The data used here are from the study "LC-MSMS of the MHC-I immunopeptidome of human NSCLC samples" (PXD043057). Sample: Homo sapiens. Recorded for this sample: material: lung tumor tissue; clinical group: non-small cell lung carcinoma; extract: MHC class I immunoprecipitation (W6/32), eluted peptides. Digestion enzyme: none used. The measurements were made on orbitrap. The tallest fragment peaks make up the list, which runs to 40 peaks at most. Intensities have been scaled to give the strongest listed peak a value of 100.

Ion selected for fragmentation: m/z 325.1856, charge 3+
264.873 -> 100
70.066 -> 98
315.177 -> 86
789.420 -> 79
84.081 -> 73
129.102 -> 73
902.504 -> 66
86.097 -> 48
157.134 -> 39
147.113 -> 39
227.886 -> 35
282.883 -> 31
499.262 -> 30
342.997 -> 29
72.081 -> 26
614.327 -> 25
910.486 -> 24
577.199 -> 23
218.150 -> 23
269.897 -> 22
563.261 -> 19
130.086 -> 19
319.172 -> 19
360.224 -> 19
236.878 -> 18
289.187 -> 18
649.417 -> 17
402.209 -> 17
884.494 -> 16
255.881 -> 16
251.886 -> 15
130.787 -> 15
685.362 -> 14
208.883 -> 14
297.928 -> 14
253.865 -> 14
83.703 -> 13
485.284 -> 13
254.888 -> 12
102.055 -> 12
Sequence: AIRSGEAAAK (confidence 99%)
PTMs: none
Elemental formula: C40H72N14O14
Error: -0.3 ppm
Cleavages seen: 7 of 9
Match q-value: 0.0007
Source protein: Cordon-bleu protein-like 1 (COBLL1, Q53SF7)
Protein positions: 1088-1097
Protein's organism: Homo sapiens
Annotation: Imm-K-NH3 at 84.081 | Imm-L/I at 86.097 | Imm-E at 102.055 | y1-H2O at 129.102 | y1-NH3 at 130.086 | y1 at 147.113 | a2 at 157.134 | y2 at 218.150 | y3 at 289.187 | y4 at 360.224 | b5 at 485.284 | b6 at 614.327 | b7 at 685.362 | y8 at 789.420 | y9-H2O at 884.494 | y9 at 902.504